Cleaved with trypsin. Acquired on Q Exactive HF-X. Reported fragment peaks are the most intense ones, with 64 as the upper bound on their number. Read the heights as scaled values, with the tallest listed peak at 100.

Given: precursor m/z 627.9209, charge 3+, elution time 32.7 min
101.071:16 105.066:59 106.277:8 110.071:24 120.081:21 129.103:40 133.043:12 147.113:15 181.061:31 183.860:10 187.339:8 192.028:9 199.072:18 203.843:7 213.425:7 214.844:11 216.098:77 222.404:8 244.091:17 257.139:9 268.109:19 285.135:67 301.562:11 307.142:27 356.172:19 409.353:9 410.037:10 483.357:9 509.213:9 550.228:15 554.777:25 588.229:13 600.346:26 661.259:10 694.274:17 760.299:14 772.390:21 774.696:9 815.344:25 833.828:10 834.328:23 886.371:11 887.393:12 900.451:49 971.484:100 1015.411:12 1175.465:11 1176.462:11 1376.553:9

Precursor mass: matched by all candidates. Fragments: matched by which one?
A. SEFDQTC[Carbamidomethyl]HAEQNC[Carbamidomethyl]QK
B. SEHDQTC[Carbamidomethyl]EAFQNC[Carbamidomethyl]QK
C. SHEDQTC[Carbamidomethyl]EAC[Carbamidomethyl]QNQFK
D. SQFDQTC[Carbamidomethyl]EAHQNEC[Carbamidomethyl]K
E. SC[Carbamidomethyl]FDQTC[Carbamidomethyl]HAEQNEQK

D, i.e. SQFDQTC[Carbamidomethyl]EAHQNEC[Carbamidomethyl]K. Looking at matched b and y ions, we get 1 for A, 1 for B, 1 for C, 11 for D and 1 for E.

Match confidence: firm, 99%
Peak annotations: 101.071 Q immonium, 110.071 H immonium, 120.081 F immonium, 129.103 y1-H2O, 133.043 C(cam) immonium, 147.113 y1, 199.072 b2-NH3, 216.098 b2, 307.142 y2, 550.228 y4, 588.229 y9++, 661.259 y5-NH3, 694.274 y11-NH3++, 760.299 y12++, 815.344 y6, 833.828 y13++, 886.371 y7, 1015.411 y8, 1175.465 y9, 1176.462 y9 M+1
Likely also present: FHAQTVENGPR (2+), giving 285.135 b2, 356.172 b3, 772.390 y7, 900.451 y8, 971.484 y9